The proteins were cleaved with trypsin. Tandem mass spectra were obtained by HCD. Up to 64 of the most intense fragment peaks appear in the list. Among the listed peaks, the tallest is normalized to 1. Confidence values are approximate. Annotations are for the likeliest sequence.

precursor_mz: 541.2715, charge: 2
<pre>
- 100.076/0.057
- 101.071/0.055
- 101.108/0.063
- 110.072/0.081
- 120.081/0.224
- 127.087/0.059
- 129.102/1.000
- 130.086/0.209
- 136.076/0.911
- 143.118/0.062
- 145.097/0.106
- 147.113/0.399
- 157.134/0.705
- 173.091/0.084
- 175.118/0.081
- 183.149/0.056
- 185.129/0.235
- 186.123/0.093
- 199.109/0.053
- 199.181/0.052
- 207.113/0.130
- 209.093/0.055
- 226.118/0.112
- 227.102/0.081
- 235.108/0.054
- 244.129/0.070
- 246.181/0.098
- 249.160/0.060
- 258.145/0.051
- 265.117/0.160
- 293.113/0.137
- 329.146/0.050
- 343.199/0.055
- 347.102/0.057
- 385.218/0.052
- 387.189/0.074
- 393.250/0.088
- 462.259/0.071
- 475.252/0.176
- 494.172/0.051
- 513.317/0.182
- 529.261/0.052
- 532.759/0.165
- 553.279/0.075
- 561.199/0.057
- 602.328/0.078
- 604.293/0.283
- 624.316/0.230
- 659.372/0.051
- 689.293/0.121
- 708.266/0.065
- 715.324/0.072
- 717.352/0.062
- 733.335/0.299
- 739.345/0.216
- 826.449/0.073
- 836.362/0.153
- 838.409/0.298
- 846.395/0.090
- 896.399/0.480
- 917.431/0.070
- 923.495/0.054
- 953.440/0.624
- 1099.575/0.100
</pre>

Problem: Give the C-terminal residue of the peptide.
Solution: K (lysine).

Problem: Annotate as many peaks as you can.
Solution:
147.113,y1
246.181,y2
393.250,y3
553.279,y4
624.316,y5
739.345,y6
838.409,y7
953.440,y8
244.129,b2
343.199,b3
529.261,b5
689.293,b6
836.362,b7
129.102,y1-18
130.086,y1-17
226.118,b2-18
227.102,b2-17
101.108,a1
532.759,parent-17(2+)
347.102,int DAC(cam)
494.172,int DAC(cam)F
120.081,Imm-F

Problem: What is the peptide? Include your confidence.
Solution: KDVDAC(cam)FVK 0.99

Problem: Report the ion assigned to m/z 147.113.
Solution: m/z 147.113, ion y1, the last residue (K), charge 1+.

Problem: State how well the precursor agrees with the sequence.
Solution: The expected m/z is 541.2710, making the error +1.0 ppm.

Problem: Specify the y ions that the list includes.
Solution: y1, y2, y3, y4, y5, y6, y7 and y8.

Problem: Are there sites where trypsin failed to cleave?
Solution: Count: 1. Location: after K1.